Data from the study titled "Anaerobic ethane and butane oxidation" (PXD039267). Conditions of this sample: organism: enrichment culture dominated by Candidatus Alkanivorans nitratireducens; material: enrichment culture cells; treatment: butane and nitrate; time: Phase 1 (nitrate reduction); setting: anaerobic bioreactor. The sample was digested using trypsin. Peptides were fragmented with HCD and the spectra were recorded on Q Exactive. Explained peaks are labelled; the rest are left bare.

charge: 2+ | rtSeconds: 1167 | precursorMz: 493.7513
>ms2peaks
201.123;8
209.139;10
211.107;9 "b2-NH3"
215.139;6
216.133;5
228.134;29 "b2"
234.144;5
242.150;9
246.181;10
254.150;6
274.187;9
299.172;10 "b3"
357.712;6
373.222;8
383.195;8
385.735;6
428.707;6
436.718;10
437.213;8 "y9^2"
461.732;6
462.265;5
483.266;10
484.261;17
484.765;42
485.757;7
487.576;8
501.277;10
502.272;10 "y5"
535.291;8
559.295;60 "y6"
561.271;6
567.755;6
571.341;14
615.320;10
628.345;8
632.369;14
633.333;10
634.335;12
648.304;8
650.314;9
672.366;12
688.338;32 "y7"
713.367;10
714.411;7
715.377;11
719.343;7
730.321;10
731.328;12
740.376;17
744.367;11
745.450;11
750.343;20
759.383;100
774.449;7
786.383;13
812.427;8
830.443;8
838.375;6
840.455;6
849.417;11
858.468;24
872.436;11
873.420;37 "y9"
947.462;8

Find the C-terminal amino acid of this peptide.
Residue: arginine (R).

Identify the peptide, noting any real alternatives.
  INAEGGVNGR - 98%

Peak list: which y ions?
y5, y6, y7 and y9.